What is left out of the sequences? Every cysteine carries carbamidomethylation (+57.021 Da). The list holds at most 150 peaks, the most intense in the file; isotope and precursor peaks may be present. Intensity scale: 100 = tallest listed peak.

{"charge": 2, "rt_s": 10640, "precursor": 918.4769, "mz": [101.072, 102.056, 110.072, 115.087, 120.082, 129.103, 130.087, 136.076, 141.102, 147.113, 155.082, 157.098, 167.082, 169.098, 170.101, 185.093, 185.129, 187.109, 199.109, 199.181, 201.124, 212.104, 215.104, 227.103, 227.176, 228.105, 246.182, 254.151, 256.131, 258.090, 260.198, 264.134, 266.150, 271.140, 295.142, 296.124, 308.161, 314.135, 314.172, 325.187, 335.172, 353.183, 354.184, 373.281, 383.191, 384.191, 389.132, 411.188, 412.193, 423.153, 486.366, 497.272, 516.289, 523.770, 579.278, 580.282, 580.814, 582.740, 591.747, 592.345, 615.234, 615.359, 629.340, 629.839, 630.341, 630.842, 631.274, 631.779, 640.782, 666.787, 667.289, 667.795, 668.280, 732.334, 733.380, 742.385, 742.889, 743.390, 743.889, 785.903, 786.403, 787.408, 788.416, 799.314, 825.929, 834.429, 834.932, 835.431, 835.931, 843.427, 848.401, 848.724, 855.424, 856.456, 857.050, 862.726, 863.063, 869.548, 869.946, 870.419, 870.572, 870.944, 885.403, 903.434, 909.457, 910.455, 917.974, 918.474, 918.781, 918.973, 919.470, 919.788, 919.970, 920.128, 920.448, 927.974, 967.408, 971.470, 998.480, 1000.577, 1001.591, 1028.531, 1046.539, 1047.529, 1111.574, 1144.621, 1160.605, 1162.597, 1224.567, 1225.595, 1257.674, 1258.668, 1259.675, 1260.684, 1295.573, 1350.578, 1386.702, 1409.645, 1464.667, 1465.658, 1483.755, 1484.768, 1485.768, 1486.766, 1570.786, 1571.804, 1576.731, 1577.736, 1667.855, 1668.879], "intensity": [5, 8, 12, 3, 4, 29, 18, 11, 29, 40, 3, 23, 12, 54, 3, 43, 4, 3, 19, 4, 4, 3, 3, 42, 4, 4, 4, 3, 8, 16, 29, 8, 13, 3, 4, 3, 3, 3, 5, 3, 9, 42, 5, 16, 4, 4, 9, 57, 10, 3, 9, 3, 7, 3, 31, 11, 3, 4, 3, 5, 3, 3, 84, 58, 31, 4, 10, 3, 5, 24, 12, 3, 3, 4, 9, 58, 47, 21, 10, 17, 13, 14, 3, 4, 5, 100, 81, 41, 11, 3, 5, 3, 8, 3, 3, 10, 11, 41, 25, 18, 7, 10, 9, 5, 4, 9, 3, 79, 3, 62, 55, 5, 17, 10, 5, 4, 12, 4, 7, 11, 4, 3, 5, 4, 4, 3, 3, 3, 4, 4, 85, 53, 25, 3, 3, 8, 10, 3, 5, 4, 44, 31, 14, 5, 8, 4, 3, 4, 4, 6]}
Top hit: PAPSPEPCMPNTALLIK
Reliability: 0.99
Modifications: only the fixed ones; Formula: C81H134N20O24S2; Mass error: +3.9 ppm; Share of listed intensity explained: 82%; Protein match: Zinc finger CCCH domain-containing protein 7B (ZC3H7B, Q9UGR2); Location: 396-412; Protein's organism: Homo sapiens; Order not shown by the fragments: P10-A13
Labelled peaks: 102.056: E immonium | 129.103: y1-H2O | 130.087: y1-NH3 | 141.102: a2 | 147.113: y1 | 157.098: int PS-CO | 167.082: int PS-H2O | 169.098: b2 | 170.101: b2 M+1 | 185.093: int PS | 185.129: int AL | 199.109: int PE-CO | 199.181: int LL-CO | 212.104: int PN | 227.103: int PE | 227.176: int LL | 228.105: int PE M+1 | 256.131: int APS | 258.090: int PC | 260.198: y2 | 266.150: b3 | 296.124: int SPE-H2O | 314.135: int SPE | 325.187: a4 | 335.172: b4-H2O | 353.183: b4 | 354.184: b4 M+1 | 373.281: y3 | 384.191: int PNTA | 389.132: int PCM | 411.188: int PSPE | 412.193: int PSPE M+1 | 486.366: y4 | 497.272: int PNTAL | 579.278: b6 | 580.282: b6 M+1 | 580.814: y10(2+) | 629.340: y11(2+) | 629.839: y11(2+) M+1 | 630.341: y11(2+) M+2 | 630.842: y11(2+) M+3 | 733.380: y13-H2O(2+) | 742.385: y13(2+) | 742.889: y13(2+) M+1 | 743.390: y13(2+) M+2 | 743.889: y13(2+) M+3 | 785.903: y14(2+) | 786.403: y14(2+) M+1 | 825.929: y15-NH3(2+) | 834.429: y15(2+) | 834.932: y15(2+) M+1 | 835.431: y15(2+) M+2 | 835.931: y15(2+) M+3 | 869.548: y8 | 869.946: y16(2+) | 909.457: p-H2O(2+) | 918.474: p(2+) | 918.973: p(2+) M+1 | 919.470: p(2+) M+2 | 919.970: p(2+) M+3 | 967.408: b9 | 1000.577: y9 | 1160.605: y10 | 1257.674: y11 | 1258.668: y11 M+1 | 1259.675: y11 M+2 | 1260.684: y11 M+3 | 1350.578: b13 | 1386.702: y12 | 1483.755: y13 | 1484.768: y13 M+1 | 1485.768: y13 M+2 | 1486.766: y13 M+3 | 1570.786: y14 | 1576.731: b15 | 1577.736: b15 M+1 | 1667.855: y15

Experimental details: The sample comes from Homo sapiens. Sample details: material: cell line; strain: IGROV1. Digestion protease: trypsin. Dissociation method: HCD.